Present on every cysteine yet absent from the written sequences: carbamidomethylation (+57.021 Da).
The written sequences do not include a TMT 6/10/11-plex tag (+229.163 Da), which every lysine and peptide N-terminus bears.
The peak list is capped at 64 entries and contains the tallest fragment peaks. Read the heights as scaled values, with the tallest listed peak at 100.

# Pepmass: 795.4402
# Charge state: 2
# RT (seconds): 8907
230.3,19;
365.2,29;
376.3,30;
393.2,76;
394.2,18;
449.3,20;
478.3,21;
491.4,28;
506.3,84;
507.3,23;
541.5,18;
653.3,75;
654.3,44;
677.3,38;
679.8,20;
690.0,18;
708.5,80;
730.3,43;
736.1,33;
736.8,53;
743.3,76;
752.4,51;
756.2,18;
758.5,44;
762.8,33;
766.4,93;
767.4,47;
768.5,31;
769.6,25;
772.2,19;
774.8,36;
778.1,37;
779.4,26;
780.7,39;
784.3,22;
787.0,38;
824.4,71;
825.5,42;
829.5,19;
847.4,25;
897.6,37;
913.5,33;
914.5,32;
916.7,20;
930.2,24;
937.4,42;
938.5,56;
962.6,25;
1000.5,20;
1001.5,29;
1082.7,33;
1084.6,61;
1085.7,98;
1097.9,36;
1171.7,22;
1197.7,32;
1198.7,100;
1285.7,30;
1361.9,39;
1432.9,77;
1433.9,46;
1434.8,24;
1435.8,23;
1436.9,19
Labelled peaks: y6 677.3; y7 824.4; y8 937.4; y9 1084.6; y10 1197.7; b1 393.2; b2 506.3; b3 653.3; b4 766.4; b5 913.5; b6 1000.5; a1 365.2; a2 478.3; b1+i 394.2; b2+i 507.3; b4+i 767.4; y7+i 825.5
Suggested sequence: YLFIFSVANMR (confidence 0.99)
Precursor error: +1.2 ppm | Explained intensity: 32% | Cleavages seen: 6 of 10 | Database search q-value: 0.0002 | Source protein: mRNA turnover protein 4 homolog (MRTO4, Q9UKD2) | Residues: 39-49 | Measured neutral mass: 1588.866 Da

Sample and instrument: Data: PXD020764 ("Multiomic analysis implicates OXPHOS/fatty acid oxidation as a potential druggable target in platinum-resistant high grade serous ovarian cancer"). The sample was obtained from Homo sapiens. Sample conditions: material: cells; health: high grade serous ovarian cancer; extract: acetyl-lysine peptide enrichment (acetylome); multiplexed conditions: cell line pairs (platinum-sensitive and resistant), carboplatin 8 h, 24 h or vehicle, plus bridge channel. Digested with trypsin. How were the spectra acquired? On Orbitrap Fusion, using CID. Fragment masses are of low resolution, good to about 0.5 m/z.